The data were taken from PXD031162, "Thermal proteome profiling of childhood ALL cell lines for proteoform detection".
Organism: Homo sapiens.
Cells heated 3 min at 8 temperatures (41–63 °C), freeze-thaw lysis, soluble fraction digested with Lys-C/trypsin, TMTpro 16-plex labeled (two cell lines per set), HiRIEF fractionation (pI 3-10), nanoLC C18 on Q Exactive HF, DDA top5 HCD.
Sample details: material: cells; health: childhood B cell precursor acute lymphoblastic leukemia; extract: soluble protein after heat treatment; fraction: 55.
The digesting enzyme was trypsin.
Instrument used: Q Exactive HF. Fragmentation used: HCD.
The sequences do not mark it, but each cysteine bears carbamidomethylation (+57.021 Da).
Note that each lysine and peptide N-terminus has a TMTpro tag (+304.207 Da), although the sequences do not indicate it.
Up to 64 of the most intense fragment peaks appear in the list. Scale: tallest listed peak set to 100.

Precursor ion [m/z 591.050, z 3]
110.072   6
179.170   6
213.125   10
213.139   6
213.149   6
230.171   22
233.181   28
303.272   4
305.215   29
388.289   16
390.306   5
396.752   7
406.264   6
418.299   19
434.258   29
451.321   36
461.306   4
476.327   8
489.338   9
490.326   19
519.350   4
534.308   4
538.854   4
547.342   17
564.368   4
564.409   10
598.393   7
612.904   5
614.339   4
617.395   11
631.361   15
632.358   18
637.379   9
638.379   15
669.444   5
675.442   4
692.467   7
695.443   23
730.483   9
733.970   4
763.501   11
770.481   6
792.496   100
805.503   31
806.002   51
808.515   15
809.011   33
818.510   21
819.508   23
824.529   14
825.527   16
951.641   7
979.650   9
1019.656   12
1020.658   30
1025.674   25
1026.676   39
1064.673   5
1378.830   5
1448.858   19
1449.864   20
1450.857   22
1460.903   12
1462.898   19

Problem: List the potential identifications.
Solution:
* EIKPPFK (confident, 99%)

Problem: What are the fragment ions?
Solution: y1+ = 451.32, y2+ = 598.39, y3+ = 695.44, y4+ = 792.50, y4++ = 396.75, y5++ = 612.90, y6++ = 669.44, b1+ = 434.26, b2+ = 547.34, b3+ = 979.65, b3++ = 490.33, b4++ = 538.85, a1+ = 406.26, a2+ = 519.35, cleaved tag = 305.22

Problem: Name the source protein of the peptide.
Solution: Ribosomal protein S6 kinase alpha-1 (RPS6KA1, Q15418), residues 333 to 339; number of other genes with the same peptide: 1.

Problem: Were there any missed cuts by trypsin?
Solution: No, none.